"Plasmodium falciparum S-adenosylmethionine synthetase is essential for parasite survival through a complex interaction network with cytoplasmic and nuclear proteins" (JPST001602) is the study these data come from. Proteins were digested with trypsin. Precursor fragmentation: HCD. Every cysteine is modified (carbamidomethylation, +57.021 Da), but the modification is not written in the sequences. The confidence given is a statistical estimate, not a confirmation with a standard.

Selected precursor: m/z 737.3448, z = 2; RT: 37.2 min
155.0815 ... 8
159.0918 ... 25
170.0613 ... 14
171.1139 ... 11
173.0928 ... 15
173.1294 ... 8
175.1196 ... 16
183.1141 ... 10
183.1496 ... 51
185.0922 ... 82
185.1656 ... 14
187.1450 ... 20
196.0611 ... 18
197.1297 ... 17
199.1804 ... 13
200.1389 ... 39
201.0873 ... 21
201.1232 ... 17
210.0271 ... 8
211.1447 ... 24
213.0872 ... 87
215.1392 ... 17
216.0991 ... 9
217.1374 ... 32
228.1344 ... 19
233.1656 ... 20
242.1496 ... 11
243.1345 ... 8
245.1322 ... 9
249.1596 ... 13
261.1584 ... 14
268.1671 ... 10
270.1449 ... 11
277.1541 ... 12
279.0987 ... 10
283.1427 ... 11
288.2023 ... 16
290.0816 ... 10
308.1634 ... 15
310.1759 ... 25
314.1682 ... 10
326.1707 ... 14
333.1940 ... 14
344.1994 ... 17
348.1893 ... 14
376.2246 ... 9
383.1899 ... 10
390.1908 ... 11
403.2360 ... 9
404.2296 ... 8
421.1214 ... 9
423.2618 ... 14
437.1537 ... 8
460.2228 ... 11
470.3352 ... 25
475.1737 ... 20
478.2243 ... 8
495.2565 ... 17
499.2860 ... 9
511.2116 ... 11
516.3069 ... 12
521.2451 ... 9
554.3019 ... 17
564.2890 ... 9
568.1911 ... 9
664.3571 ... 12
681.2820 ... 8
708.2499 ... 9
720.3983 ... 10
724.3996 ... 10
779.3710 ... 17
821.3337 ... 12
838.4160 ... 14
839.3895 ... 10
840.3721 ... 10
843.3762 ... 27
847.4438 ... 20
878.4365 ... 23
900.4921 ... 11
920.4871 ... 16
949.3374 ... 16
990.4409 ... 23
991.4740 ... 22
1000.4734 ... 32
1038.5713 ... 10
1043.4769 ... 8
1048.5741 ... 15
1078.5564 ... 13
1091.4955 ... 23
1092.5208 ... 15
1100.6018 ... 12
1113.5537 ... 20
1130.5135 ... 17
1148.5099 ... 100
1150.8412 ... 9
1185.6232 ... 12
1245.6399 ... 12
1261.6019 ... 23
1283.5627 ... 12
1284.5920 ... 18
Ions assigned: 310.18 [y2], 423.26 [y3], 554.30 [y4], 843.38 [y6], 990.44 [y7], 1091.50 [y8], 1148.51 [y9], 1261.60 [y10], 213.09 [b2], 326.17 [b3], 383.19 [b4], 1130.51 [y9-H2O], 308.16 [b3-H2O], 185.09 [a2], 268.17 [internal PIG], 421.12 [internal CEM], 568.19 [internal FCEM]
Putative IDs:
#1 DPIGTFCEMLYK (near certain)
Formula: C66H100N14O20S2; Monoisotopic mass: 1472.6680 Da; Cleavages seen: 8 of 11; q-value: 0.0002; Precursor neutral mass: 1472.675 Da
Looks chimeric with: LTFINDYIFNSK [z=2] - 215.14 [b2], 348.19 [y3], 495.26 [y4], 1000.47 [y8], 1113.55 [y9]